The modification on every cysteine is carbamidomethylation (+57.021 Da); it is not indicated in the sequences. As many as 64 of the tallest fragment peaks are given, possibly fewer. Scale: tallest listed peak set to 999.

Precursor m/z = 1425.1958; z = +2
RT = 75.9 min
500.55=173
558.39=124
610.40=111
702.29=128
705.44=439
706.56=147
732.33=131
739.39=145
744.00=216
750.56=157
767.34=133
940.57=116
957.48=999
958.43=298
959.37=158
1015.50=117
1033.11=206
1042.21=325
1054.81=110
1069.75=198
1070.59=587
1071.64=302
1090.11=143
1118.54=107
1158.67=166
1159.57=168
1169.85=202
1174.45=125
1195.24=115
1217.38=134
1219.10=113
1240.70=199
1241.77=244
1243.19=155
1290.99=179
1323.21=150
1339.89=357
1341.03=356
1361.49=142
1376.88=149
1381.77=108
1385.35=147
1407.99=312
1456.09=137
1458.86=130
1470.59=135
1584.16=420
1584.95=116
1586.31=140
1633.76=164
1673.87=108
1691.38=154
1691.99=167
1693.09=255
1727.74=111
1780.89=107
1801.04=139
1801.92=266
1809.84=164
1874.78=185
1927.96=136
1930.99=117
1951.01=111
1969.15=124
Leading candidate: SNFITGFPGETDEDVAVLHDFLAQAR
Probability: 90%
Modified residues: none
Share of listed intensity explained: 38%
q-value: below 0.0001
Protein match: Ribosomal protein uS12 methylthiotransferase RimO (rimO, A0A9X5R2N3)
Position in protein: 373-398
Neutral mass: 2848.377 Da
Order not fixed by the main ion series: N2-F7, P8-D14, A16-V17, L22-R26
Identified fragments: 957.48 (y8), 1070.59 (y9), 705.44 (y6), 1339.89 (y12), 1341.03 (y12 13C), 1042.21 (y19^2), 1071.64 (y9 13C), 958.43 (y8 13C), 1240.70 (y11), 706.56 (y6 13C), 739.39 (a7), 767.34 (b7), 558.39 (y5), 1015.50 (b19^2), 940.57 (y8-NH3), 1381.77 (y25^2)

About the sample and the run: The origin of the sample is Cutibacterium granulosum DSM 20700. The sample was digested using trypsin. Setup: Orbitrap Fusion Lumos, CID. Fragments were measured at unit resolution, so match them within 0.5 m/z.